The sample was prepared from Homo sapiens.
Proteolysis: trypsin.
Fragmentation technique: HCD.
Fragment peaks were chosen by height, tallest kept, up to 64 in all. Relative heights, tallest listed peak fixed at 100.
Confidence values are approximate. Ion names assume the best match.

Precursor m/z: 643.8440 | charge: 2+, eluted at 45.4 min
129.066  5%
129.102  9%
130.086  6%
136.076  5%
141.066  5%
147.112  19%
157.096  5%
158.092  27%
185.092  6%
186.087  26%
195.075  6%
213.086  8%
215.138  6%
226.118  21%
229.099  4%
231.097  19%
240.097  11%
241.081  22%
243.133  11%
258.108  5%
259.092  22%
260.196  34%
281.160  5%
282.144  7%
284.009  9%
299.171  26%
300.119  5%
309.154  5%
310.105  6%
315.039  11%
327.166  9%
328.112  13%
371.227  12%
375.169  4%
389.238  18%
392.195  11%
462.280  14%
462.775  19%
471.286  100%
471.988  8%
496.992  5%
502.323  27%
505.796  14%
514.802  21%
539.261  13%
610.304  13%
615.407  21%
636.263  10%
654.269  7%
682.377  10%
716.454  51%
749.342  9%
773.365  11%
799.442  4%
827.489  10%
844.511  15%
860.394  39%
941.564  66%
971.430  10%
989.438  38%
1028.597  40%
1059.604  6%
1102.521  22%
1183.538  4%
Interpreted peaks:
147.112 y1 +K
260.196 y2 +L
389.238 y3 +E
502.323 y4 +L
615.407 y5 +L
716.454 y6 +T
844.511 y7 +Q
941.564 y8 +P
471.286 y8²⁺
1028.597 y9 +S
514.802 y9²⁺
259.092 b2 +EQ(+0.98)
129.102 y1-H2O
130.086 y1-NH3
371.227 y3-H2O
827.489 y7-NH3
462.280 y8-H2O²⁺
462.775 y8-NH3²⁺
505.796 y9-H2O²⁺
241.081 b2-H2O
328.112 b3-H2O
654.269 b6-H2O
231.097 a2
157.096 internal SP-CO
185.092 internal SP
215.138 internal TL
226.118 internal PQ
243.133 internal LE
309.154 internal PQT-H2O
327.166 internal PQT
682.377 internal PQTLLE
Peptide: EQ(+0.98)SPQTLLELK
Estimated confidence: almost certain
Modifications: deamidation on Q2
Calculated monoisotopic mass: 1285.6765 Da
Precursor mass error: -2.4 ppm
Source protein: Protein phosphatase 1 regulatory inhibitor subunit 16B (PPP1R16B, Q96T49)
Residues: 474-484
Observed mass: 1285.673 Da
Residues whose order the peaks leave open: E1-Q2